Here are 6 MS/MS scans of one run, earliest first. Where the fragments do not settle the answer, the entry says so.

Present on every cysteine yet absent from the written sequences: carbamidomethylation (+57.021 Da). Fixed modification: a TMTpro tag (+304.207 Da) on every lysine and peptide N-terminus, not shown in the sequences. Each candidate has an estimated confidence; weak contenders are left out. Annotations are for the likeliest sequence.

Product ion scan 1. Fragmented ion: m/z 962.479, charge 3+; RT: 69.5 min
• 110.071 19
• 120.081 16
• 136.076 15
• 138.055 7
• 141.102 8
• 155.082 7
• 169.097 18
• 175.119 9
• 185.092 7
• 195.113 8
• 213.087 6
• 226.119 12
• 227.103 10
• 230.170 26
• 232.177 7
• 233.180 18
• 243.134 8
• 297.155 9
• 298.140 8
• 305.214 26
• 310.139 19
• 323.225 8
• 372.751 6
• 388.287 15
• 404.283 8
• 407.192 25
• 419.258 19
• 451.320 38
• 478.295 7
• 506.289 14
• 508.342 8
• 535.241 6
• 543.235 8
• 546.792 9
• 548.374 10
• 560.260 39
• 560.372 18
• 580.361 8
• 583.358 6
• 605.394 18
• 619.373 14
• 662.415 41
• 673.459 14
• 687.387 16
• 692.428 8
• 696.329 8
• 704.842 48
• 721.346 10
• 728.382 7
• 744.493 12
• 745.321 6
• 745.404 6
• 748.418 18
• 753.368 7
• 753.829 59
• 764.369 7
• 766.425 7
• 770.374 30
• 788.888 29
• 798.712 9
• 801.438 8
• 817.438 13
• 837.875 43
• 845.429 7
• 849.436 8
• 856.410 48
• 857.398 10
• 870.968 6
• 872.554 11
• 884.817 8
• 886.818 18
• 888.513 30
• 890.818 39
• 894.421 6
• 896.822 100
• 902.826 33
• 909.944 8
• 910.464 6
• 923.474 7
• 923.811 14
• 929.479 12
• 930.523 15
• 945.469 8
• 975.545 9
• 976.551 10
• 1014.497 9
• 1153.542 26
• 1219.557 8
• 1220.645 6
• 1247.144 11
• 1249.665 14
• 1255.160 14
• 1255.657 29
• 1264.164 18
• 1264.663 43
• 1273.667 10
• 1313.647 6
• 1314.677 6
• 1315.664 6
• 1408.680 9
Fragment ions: {"662.415": "y4", "451.320": "y1", "888.513": "y6", "305.214": "intact tag", "419.258": "b1", "605.394": "y3", "748.418": "b4", "687.387": "y10^2", "930.523": "b6-98", "619.373": "b3", "506.289": "b2", "817.438": "b5-98", "976.551": "y7+i", "975.545": "y7", "801.438": "y12^2", "508.342": "y2", "478.295": "a2"}
Matches:
* NSLES(+79.97)ISS(+79.97)IDRELSPEGPGK selected as M+2 [0.55]
* NSLES(+79.97)IS(+79.97)SIDRELSPEGPGK selected as M+2 [0.40]
The fragments leave the site open.
From protein: Protein scribble homolog (SCRIB, Q14160)

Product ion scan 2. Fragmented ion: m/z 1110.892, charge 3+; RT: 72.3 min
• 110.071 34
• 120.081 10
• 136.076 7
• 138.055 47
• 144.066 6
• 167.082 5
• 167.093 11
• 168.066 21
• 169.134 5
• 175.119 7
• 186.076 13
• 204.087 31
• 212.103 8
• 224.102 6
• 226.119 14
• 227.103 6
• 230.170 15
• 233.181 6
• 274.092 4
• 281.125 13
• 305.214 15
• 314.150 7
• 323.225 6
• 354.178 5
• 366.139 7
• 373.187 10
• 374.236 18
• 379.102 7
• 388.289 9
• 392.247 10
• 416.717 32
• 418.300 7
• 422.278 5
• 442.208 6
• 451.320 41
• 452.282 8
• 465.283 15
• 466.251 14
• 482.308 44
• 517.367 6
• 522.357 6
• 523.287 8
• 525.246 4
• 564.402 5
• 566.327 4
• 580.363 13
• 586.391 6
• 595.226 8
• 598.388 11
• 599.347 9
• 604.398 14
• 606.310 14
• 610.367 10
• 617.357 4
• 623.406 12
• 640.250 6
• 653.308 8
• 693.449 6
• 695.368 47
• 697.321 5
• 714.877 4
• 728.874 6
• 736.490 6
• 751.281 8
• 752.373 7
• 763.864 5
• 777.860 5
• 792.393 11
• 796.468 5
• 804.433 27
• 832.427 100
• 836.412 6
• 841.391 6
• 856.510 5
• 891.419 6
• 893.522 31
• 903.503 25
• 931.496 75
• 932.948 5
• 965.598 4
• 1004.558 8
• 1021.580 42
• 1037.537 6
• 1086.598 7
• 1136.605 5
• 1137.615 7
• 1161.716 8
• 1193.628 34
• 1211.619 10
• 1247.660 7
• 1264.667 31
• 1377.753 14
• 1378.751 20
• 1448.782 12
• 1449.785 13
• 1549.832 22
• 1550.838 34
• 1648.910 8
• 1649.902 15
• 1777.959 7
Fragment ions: {"832.427": "b5", "931.496": "b6", "695.368": "b4", "482.308": "y4", "1021.580": "y9", "1550.838": "y15+i", "1193.628": "y11", "110.071": "Imm-H", "416.717": "b5^2", "893.522": "y8", "1264.667": "y12", "804.433": "a5", "903.503": "a6", "1549.832": "y15", "1378.751": "y13+i", "305.214": "intact tag", "465.283": "y4-17", "1649.902": "y16+i", "226.119": "int QP", "1377.753": "y13", "466.251": "b6^2", "606.310": "b9-98^2", "1449.785": "y14+i", "1448.782": "y14", "792.393": "b12-98^2", "1211.619": "b9-98", "610.367": "y5", "373.187": "int PFQ", "120.081": "Imm-F", "1004.558": "y9-17", "212.103": "int PN", "452.282": "b1", "751.281": "int PNS(+79.97)PFQ", "1648.910": "y16", "379.102": "int PNS(+79.97)", "1137.615": "y10+i", "175.119": "y1", "841.391": "b12^2", "1136.605": "y10", "796.468": "y7", "566.327": "b3"}
Matches:
* FGGEHVPNS(+79.97)PFQVTALAGDQPSVQPPLR selected as M+1 [0.98]
Modifications: phosphorylation on S9; Molecular formula: C140[13C]7H227N38[15N]2O46P; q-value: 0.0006; From protein: Filamin-A (FLNA, P21333)

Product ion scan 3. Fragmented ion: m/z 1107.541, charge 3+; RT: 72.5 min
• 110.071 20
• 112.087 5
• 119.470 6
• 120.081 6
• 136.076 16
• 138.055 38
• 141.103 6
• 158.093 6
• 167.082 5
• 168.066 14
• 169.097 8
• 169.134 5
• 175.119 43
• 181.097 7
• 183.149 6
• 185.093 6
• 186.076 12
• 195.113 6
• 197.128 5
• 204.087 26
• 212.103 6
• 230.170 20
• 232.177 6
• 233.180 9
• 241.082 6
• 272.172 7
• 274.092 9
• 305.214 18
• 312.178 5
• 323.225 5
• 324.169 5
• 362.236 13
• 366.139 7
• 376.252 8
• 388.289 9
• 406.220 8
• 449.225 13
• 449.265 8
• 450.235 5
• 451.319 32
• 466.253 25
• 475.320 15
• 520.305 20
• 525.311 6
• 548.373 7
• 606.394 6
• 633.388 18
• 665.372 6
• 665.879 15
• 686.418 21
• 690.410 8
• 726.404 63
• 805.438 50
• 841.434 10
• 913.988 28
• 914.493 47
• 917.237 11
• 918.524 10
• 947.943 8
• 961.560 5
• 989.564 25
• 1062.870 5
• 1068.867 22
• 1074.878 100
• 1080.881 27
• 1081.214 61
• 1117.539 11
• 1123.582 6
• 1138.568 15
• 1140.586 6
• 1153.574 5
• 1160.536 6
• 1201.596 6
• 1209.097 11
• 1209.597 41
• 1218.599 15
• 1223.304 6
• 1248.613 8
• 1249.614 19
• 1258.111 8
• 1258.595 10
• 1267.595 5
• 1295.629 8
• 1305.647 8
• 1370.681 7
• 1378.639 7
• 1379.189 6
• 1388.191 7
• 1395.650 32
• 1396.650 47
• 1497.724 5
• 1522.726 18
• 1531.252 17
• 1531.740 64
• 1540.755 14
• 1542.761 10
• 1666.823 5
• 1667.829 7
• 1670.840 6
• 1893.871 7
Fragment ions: {"726.404": "y6", "805.438": "b6", "1396.650": "y12+i", "914.493": "b16-98^2+i", "175.119": "y1", "1209.597": "y22-98^2+i", "1395.650": "y12", "913.988": "b16-98^2", "466.253": "y4", "989.564": "b8", "110.071": "Imm-H", "520.305": "b3", "633.388": "b4", "305.214": "intact tag", "665.879": "b11^2+i", "1138.568": "y10", "449.225": "y4-17", "362.236": "b1", "1209.097": "y22-98^2", "918.524": "b7", "841.434": "y7", "690.410": "b5", "1248.613": "b22-98^2", "449.265": "b2", "158.093": "y1-17", "665.372": "b11^2", "120.081": "Imm-F", "961.560": "a8", "312.178": "y2", "112.087": "Imm-R-17"}
Matches:
* GSALGDLAPSRPPSFS(+79.97)PCPAEDLFPGHR selected as M+1 [0.70]
* GSALGDLAPSRPPS(+79.97)FSPCPAEDLFPGHR selected as M+1 [0.15]
* GSALGDLAPS(+79.97)RPPSFSPCPAEDLFPGHR selected as M+1 [0.15]
The fragments leave the site open.
From protein: Leucine-rich repeat and calponin homology domain-containing protein 4 (LRCH4, O75427)

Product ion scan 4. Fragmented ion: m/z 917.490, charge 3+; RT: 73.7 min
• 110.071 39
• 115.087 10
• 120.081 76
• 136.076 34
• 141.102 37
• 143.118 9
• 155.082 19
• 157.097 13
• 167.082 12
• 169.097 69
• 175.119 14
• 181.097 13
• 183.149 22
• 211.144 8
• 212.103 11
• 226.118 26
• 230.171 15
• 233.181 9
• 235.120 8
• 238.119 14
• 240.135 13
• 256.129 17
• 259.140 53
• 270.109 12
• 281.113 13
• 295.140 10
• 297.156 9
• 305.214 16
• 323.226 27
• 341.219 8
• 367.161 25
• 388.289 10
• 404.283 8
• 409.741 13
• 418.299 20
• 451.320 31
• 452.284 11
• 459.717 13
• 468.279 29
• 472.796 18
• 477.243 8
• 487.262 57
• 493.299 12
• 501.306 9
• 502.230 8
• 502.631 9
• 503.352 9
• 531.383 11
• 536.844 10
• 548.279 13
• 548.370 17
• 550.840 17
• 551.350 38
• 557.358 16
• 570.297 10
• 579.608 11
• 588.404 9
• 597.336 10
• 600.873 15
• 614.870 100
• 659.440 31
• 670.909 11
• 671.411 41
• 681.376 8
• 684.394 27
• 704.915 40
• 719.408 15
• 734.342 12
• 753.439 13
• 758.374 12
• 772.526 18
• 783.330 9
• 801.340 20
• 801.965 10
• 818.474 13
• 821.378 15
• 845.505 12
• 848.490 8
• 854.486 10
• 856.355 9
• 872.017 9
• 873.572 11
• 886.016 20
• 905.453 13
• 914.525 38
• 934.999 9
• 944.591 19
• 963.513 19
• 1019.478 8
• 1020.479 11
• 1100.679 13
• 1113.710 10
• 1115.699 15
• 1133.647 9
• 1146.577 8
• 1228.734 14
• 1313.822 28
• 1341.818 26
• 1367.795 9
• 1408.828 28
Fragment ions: {"614.870": "b9^2", "120.081": "Imm-F", "671.411": "b10^2", "136.076": "Imm-Y", "1313.822": "a10", "1341.818": "b10", "367.161": "int PPGD", "944.591": "b6", "772.526": "b4", "472.796": "b6^2", "256.129": "int TPG", "550.840": "b8^2", "305.214": "intact tag", "238.119": "int TPG-18", "1228.734": "b9", "1100.679": "b8", "270.109": "int PGD", "212.103": "int PGG", "854.486": "b14^2", "501.306": "b7^2", "341.219": "int VQL"}
Matches:
* RVVLGDGVQLPPGDYSTTPGGTLF [0.70]

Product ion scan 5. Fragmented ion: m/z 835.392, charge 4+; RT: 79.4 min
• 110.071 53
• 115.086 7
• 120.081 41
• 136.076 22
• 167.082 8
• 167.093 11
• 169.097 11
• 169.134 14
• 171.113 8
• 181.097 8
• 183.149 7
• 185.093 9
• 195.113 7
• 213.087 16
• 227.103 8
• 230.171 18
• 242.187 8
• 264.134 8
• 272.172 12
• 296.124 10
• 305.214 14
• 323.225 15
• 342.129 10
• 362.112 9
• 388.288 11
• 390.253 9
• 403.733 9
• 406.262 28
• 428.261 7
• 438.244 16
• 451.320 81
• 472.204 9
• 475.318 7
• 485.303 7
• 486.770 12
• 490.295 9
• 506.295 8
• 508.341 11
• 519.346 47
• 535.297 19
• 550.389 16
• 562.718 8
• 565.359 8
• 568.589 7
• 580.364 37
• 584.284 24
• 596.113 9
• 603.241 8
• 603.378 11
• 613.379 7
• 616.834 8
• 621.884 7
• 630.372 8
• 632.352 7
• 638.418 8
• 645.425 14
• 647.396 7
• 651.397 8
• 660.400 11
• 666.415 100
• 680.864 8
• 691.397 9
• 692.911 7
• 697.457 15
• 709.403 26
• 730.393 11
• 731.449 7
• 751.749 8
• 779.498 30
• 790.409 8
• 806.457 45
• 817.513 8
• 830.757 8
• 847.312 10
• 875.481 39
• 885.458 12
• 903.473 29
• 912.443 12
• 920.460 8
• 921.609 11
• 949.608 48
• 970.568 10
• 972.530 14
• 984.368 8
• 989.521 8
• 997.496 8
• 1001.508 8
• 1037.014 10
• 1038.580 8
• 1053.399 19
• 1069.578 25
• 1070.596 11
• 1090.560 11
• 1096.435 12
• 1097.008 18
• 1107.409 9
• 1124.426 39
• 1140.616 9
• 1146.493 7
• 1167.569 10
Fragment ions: {"666.415": "b3", "451.320": "y1", "110.071": "Imm-H", "949.608": "b6", "519.346": "b2", "806.457": "y4", "120.081": "Imm-F", "875.481": "y5-98", "580.364": "y2", "779.498": "b4", "406.262": "b1", "709.403": "y3", "1069.578": "y7-98", "584.284": "y7^2", "535.297": "y7-98^2", "213.087": "int PD", "438.244": "y5-98^2", "305.214": "intact tag", "972.530": "y6-98", "486.770": "y6-98^2", "169.097": "int AP", "921.609": "a6", "1167.569": "y7", "1037.014": "b16-98^2", "342.129": "int PDE", "403.733": "y4^2", "362.112": "int PPS(+79.97)", "691.397": "y3-18", "1140.616": "y8-98", "185.093": "int PD-28", "171.113": "int LG", "638.418": "a3", "227.103": "int PE", "603.241": "int PDENF", "195.113": "int PP"}
Matches:
* TLFLGIPDENFEDHS(+79.97)APPS(+79.97)PEEK selected as M+1 [0.70]
* TLFLGIPDEN(+0.98)FEDHS(+79.97)APPS(+79.97)PEEK [0.25]
The extra dalton could be deamidation or an isotope peak.
From protein: Mitogen-activated protein kinase kinase kinase 5 (MAP3K5, Q99683)

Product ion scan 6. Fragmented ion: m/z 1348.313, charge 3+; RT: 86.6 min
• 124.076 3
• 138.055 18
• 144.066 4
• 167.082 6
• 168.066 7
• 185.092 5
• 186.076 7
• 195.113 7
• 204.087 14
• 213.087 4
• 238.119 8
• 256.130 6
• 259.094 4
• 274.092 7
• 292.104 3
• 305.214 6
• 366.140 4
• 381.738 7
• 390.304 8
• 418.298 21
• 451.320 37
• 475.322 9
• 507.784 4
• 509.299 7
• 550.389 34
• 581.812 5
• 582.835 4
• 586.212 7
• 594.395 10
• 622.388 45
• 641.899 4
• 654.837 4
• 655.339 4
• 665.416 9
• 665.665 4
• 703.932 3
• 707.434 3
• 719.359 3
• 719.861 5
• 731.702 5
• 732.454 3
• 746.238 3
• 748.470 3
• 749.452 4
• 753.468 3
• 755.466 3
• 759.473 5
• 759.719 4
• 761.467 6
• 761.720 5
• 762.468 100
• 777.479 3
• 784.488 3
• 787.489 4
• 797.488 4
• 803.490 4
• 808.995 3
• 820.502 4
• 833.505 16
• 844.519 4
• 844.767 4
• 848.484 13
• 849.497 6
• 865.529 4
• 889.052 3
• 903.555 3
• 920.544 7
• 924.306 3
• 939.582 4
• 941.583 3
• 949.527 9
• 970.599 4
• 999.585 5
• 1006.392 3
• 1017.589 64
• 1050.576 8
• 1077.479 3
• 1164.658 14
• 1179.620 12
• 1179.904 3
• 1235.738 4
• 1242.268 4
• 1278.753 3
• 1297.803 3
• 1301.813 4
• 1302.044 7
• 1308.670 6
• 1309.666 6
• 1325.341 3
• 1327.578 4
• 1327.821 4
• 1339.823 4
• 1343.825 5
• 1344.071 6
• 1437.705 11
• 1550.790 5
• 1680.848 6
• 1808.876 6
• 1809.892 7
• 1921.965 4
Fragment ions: {"762.468": "y4", "1017.589": "y7", "622.388": "b3", "451.320": "y1", "550.389": "y2", "418.298": "b1", "833.505": "y5", "1164.658": "y8", "848.484": "b5", "1179.620": "b8", "1437.705": "b10", "594.395": "a3", "949.527": "b6", "665.416": "y3", "475.322": "b2", "238.119": "int PSA-18", "390.304": "a1", "1050.576": "b7", "920.544": "y6", "381.738": "y4^2", "1809.892": "b13+i", "509.299": "y7^2", "1309.666": "b9+i", "305.214": "intact tag", "256.130": "int PSA", "167.082": "int PS-18", "1308.670": "b9", "1808.876": "b13", "1550.790": "b11", "185.092": "int PS", "999.585": "y7-18", "213.087": "int PD", "1921.965": "b14", "259.094": "int EE", "582.835": "y8^2"}
Matches:
* IGFPETTEEELEEIASENS(+79.97)DCIFPSAPDVK selected as M+1 [0.50]
* IGFPETTEEELEEIAS(+79.97)ENSDCIFPSAPDVK selected as M+1 [0.45]
The fragments leave the site open.
From protein: Serine-threonine kinase receptor-associated protein (STRAP, Q9Y3F4)

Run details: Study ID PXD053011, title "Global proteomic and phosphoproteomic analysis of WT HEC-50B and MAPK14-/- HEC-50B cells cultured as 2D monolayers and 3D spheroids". The biological material was derived from Homo sapiens. Sample details: strain: HEC-50B; material: cells; time: 12 days culture; extract: phosphopeptides (Fe-NTA enrichment); mixed conditions: wild type and MAPK14 knockout, 2D monolayer and 3D spheroid; fraction: 1. Protein digestion was performed with trypsin. Tandem mass spectra were obtained on Orbitrap Exploris 480 by means of HCD fragmentation.